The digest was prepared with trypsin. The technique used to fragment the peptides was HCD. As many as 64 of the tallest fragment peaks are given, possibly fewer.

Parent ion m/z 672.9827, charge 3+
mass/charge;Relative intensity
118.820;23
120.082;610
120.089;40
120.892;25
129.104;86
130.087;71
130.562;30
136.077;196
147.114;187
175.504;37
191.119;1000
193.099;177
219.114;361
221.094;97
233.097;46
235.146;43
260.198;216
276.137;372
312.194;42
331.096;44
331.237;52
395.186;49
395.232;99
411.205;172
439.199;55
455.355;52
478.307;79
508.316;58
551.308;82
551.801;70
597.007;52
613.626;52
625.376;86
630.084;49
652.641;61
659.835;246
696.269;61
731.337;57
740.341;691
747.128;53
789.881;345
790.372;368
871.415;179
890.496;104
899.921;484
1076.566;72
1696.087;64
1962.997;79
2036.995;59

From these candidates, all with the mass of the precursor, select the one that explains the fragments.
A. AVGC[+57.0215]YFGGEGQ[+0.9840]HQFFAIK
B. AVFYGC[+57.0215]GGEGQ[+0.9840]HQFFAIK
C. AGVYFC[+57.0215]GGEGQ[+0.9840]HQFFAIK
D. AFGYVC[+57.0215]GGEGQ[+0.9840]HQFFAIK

AFGYVC[+57.0215]GGEGQ[+0.9840]HQFFAIK, listed as D.

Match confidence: 95%
Annotation: 191.119: a2, 740.341: y13++, 120.082: immonium F, 899.921: y16++, 276.137: b3, 219.114: b2, 789.881: y14++, 260.198: y2, 136.077: immonium Y, 147.114: y1, 871.415: y15++, 193.099: internal GY-CO, 411.205: a4, 890.496: y7, 221.094: internal GY, 625.376: y5, 129.104: y1-H2O, 478.307: y4, 1076.566: y9, 130.087: y1-NH3, 731.337: y13-H2O++, 439.199: b4, 331.237: y3